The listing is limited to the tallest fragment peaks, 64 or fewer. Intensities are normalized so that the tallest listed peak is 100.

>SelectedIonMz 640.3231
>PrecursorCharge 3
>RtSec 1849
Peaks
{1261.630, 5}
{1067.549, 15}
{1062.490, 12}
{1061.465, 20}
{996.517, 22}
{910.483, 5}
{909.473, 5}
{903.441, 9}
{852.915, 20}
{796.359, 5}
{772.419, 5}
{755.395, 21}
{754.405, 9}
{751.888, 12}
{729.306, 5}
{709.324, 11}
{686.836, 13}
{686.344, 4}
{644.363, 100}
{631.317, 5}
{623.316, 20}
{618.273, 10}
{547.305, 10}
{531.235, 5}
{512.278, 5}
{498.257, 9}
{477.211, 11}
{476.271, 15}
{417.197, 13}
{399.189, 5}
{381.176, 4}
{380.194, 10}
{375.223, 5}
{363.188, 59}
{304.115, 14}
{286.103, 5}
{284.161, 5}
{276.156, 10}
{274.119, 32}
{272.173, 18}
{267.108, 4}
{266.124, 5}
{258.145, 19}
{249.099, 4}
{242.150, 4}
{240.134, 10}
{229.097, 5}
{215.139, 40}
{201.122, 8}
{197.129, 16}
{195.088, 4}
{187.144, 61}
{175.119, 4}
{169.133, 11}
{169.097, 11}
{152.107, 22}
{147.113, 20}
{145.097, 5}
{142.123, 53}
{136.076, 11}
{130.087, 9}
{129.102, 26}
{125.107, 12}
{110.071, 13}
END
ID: LTSDIQGHASHQPAISEK
Estimated probability: 99%
Modified residues: none; Molecular formula: C81H131N25O29; Monoisotopic mass: 1917.9545 Da; Mass error: -3.6 ppm; Bond coverage: 14 of 17; Source protein: Cell division cycle 7-related protein kinase (CDC7, O00311); Residues: 475-492; Measured neutral mass: 1917.947 Da
Peak annotations: 110.071: Imm-H, 129.102: y1-H2O, 130.087: y1-NH3, 147.113: y1, 169.097: int PA, 187.144: a2, 195.088: int GH, 197.129: b2-H2O, 201.122: int IS, 215.139: b2, 242.150: int IQ, 258.145: y2-H2O, 266.124: int HQ, 276.156: y2, 284.161: b3-H2O, 286.103: int TSD-H2O, 304.115: int TSD, 363.188: y3, 399.189: b4-H2O, 417.197: b4, 476.271: y4, 498.257: int PAISE, 512.278: b5-H2O, 547.305: y5, 631.317: y12++, 644.363: y6, 686.344: y13-H2O++, 686.836: b13++, 751.888: y14++, 754.405: y7-H2O, 755.395: y7-NH3, 772.419: y7, 852.915: y16++, 903.441: y17++, 909.473: y8, 910.483: y8 13C, 996.517: y9, 1067.549: y10, 1261.630: y12

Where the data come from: Species of origin: Homo sapiens. The digest was prepared with trypsin. Which fragmentation method? HCD.